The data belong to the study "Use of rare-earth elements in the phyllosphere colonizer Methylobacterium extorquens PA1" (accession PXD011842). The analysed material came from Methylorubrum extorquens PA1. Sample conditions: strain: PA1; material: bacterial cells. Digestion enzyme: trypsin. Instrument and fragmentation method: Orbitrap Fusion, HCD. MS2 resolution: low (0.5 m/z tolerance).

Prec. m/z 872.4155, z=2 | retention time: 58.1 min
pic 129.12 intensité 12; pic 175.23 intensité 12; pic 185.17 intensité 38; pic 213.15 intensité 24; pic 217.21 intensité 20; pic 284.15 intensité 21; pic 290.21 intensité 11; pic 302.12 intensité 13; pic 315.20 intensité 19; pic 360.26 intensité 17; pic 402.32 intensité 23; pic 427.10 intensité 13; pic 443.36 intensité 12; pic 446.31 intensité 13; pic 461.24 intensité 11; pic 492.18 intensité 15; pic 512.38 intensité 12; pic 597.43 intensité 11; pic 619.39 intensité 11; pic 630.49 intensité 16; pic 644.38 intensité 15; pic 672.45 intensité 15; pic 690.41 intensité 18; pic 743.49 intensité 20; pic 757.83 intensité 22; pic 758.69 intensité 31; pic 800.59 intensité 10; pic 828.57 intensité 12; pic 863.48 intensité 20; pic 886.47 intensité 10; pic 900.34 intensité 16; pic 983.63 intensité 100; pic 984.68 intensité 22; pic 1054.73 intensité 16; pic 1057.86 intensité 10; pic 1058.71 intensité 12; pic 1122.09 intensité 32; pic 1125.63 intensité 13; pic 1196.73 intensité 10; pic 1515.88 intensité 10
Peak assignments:
y1 +R	175.23
y2 +D	290.21
y8	886.47
y9 +P	983.63
y10 +A	1054.73
y11 +A	1125.63
y12 +A	1196.73
b3 +MLD	360.26
b4 +T	461.24
b6 +SA	619.39
b7 +A	690.41
b4-H2O	443.36
b7-H2O	672.45
b8-H2O	743.49
a2	217.21
parent-H2O^2	863.48
y9 M+1	984.68
Rank 1: MLDTSAAAPPLDEAADR, probability 99%
Matched intensity: 46%; Cleavages seen: 9 of 16; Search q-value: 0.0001; Neutral mass: 1742.816 Da; Stretches of unproven order: M1-D3, P10-A15